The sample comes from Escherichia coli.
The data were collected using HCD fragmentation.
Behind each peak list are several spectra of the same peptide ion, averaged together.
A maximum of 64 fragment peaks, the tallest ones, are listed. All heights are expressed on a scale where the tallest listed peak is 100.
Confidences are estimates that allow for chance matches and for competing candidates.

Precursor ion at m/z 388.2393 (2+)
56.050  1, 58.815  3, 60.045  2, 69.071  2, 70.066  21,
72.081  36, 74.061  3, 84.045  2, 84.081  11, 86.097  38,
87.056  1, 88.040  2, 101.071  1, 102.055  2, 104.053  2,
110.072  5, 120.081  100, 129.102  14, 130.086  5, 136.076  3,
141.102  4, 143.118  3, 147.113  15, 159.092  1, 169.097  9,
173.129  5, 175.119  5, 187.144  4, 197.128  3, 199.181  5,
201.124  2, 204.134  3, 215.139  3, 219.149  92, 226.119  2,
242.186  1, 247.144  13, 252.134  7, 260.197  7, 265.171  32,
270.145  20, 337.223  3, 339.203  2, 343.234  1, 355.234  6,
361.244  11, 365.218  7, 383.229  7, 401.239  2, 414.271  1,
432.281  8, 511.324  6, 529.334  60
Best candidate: FVPATLK
Est. probability: 99%
Chemical formula: C38H62N8O9; Calculated mass: 774.4640 Da; Bond coverage: 5 of 6
Ions assigned:
120.081  imm F
219.149  a2
529.334  y5
86.097  imm L/I
72.081  imm V
265.171  y5++
70.066  imm P
270.145  internal PAT
147.113  y1
129.102  y1-H2O
247.144  b2
361.244  y3
84.081  imm K-NH3
169.097  internal PA
432.281  y4
260.197  y2
383.229  internal PATL
252.134  internal PAT-H2O
511.324  y5-H2O
130.086  y1-NH3
141.102  internal PA-CO
187.144  internal TL-CO
197.128  internal VP
215.139  internal TL
74.061  imm T
343.234  y3-H2O
414.271  y4-H2O
242.186  y2-H2O